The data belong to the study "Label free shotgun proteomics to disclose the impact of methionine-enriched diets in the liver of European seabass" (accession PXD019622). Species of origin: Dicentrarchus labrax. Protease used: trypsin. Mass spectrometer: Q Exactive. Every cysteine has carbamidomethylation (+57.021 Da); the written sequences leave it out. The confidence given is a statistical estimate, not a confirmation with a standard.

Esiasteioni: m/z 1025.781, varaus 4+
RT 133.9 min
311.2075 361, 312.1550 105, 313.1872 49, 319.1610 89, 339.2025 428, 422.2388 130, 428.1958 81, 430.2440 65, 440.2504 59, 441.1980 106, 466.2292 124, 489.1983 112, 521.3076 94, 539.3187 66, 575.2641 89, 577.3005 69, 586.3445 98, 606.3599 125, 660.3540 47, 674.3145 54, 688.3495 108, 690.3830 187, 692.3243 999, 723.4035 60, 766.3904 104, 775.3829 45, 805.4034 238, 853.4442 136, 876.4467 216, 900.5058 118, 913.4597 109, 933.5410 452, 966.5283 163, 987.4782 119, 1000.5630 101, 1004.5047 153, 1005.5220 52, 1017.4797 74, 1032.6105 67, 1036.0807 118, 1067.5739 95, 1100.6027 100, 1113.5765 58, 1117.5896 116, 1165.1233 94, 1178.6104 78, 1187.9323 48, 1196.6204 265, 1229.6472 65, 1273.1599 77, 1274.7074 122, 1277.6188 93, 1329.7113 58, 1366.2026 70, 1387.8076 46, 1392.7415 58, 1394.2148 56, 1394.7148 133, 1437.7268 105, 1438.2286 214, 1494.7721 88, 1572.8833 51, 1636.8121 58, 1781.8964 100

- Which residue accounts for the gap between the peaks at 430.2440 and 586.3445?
  The residue mass of arginine (R) is 156.1011, which matches the gap of 156.1005.

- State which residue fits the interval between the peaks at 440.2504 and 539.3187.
  The two peaks differ by 99.0683; this matches valine (V), residue mass 99.0684.

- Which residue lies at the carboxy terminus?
  The residue is lysine (K).

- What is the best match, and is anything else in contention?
  TVPAAVPGICFLSGGQSEEEASLNLNAINQVPLHRPWK (99%)

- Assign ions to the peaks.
  int. VPAA at 339.20, b5-H2O at 422.24, int. PGIC at 428.20, y3 at 430.24, b5 at 440.25, b6-H2O at 521.31, b6 at 539.32, int. PGICF at 575.26, int. HRPW at 577.30, y4 at 586.34, int. PGICFL at 688.35, y5 at 723.40, y15²⁺ at 900.51, y7 at 933.54, y17²⁺ at 1000.56, y8 at 1032.61, y18²⁺ at 1036.08, y19²⁺ at 1100.60, b11 at 1113.58, y20²⁺ at 1165.12, y32³⁺ at 1187.93, y21²⁺ at 1229.65, y22²⁺ at 1273.16, y10 at 1274.71, y11 at 1387.81, y25²⁺ at 1394.21, y25²⁺ M+1 at 1394.71, y26²⁺ at 1437.73, y26²⁺ M+1 at 1438.23, y13 at 1572.88